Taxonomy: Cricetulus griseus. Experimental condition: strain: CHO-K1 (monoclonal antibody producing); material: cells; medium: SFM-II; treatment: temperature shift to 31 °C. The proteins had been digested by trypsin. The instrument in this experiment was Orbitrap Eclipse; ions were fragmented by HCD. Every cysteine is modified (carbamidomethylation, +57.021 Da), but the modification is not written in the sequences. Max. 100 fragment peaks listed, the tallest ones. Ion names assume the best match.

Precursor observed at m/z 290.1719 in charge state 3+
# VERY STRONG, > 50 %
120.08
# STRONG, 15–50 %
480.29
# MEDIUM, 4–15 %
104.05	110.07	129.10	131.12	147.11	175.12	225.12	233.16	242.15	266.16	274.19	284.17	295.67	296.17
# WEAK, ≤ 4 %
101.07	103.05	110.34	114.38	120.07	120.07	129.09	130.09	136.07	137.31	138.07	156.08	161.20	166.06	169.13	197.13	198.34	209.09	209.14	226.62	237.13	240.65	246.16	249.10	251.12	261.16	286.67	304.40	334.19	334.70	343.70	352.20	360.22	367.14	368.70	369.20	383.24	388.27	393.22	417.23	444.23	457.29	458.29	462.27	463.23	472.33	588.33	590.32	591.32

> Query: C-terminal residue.
K (lysine).

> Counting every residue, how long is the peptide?
Peptide length = 7 residues.

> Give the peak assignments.
mz,ion
147.11,y1 +K
284.17,y2 +H
383.24,y3 +V
480.29,y4 +P
240.65,y4^2+
261.16,b2 +FL
129.10,y1-H2O
130.09,y1-NH3
266.16,y2-H2O
591.32,y5-NH3
296.17,y5-NH3^2+
233.16,a2
169.13,internal PV-CO
197.13,internal PV
237.13,internal VH
242.15,internal LQ
334.19,internal PVH
101.07,imm Q
110.07,imm H
120.08,imm F

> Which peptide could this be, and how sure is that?
FLQPVHK
Conf.: probable, 95%

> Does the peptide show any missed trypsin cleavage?
None present.

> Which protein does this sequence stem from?
Protein transport protein SEC23 (Sec23b, A0A3L7HE66), residues 231 to 237; number of other genes with the same peptide: 1.